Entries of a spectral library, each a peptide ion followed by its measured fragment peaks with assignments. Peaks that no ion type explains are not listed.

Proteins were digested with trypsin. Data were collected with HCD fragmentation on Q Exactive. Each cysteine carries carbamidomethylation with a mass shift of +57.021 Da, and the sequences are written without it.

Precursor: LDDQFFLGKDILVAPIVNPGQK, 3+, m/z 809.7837
201.124: 247 = a2
229.119: 165 = b2
258.145: 96 = y2-NH3
283.141: 181 = internal-PGQ
327.204: 100 = internal-IVN
426.752: 263 = y8++
429.247: 1000 = y4
543.291: 358 = y5
642.358: 405 = y6
755.442: 126 = y7
766.342: 101 = b6
852.496: 940 = y8
923.533: 171 = y9
1022.603: 125 = y10
1179.574: 300 = b10
1292.653: 147 = b11
How sure: confident

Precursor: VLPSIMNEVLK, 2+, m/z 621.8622
86.097: 1000 = Imm-L/I
102.056: 41 = Imm-E
129.103: 227 = y1-H2O
130.087: 99 = y1-NH3
147.113: 176 = y1
157.097: 171 = internal-PS-CO
167.082: 117 = internal-PS-H2O
185.092: 243 = internal-PS
185.165: 512 = a2
213.160: 109 = b2
244.093: 63 = internal-NE
246.091: 70 = internal-MN
260.198: 146 = y2
280.166: 81 = internal-LPS-H2O
298.176: 102 = internal-LPS
343.161: 65 = internal-NEV
359.266: 57 = y3
375.133: 88 = internal-MNE
474.202: 119 = internal-MNEV
488.218: 57 = internal-IMNE
488.308: 41 = y4
515.784: 167 = y9++
602.351: 97 = y5
672.300: 73 = internal-PSIMNE
733.393: 251 = y6
846.475: 227 = y7
933.508: 379 = y8
1030.564: 131 = y9
How sure: confident

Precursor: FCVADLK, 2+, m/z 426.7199
72.082: 161 = Imm-V
84.081: 154 = Imm-K-NH3
86.097: 418 = Imm-L/I
88.040: 16 = Imm-D
101.108: 18 = Imm-K
120.081: 1000 = Imm-F
129.103: 231 = y1-H2O
130.087: 107 = y1-NH3
133.043: 34 = Imm-C(cam)
143.118: 16 = internal-VA-CO
147.113: 219 = y1
171.113: 23 = internal-VA
232.112: 92 = internal-CV-CO
242.186: 34 = y2-H2O
260.107: 75 = internal-CV
260.197: 258 = y2
280.112: 38 = a2
286.140: 139 = internal-VAD
308.107: 96 = b2
331.144: 30 = internal-CVA
375.224: 50 = y3
446.171: 60 = internal-CVAD
446.262: 72 = y4
545.330: 85 = y5
705.361: 32 = y6
How sure: confident